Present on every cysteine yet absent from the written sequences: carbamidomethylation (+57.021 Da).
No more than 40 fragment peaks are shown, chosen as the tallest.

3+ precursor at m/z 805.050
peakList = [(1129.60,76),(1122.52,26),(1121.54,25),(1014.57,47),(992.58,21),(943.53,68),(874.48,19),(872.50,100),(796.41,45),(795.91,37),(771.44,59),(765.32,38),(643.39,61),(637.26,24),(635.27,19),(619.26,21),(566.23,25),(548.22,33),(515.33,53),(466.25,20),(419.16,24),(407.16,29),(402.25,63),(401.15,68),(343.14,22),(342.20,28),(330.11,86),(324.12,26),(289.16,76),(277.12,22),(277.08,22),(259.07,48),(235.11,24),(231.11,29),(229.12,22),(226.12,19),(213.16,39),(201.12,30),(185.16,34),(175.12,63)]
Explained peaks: y1 +R 175.12, y2 +N 289.16, y3 +L 402.25, y4 +L 515.33, y5 +Q 643.39, y6 +Q 771.44, y7 +T 872.50, y8 +A 943.53, y9 +A 1014.57, y10 +D 1129.60, b2 +EM[Oxidation] 277.08, b4 +AA 419.16, b5 +F 566.23, b6 +A 637.26, b7 +Q 765.32, b2-H2O 259.07, b3-H2O 330.11, b4-H2O 401.15, b5-H2O 548.22, b6-H2O 619.26, int. DL-CO 201.12, int. DL 229.12, int. FGSD 407.16
Candidates:
1. EM[Oxidation]AAFAQFGSDLDAATQQLLNR | 0.99
Calculated mass: 2412.1380 Da; Intensity explained: 71%; Cleavages seen: 15 of 21; Protein: ATP synthase subunit alpha (atpA, Q5LNN9); Residues: 401-422; Organism: Ruegeria pomeroyi

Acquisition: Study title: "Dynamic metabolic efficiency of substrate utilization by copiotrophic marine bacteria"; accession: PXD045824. Species in the dataset: Alteromonas macleodii and Ruegeria pomeroyi DSS-3. Conditions of this sample: strain: DSS-3; material: cells; medium: glucose + acetate. Digestion protease: trypsin. Data acquired on Orbitrap Fusion.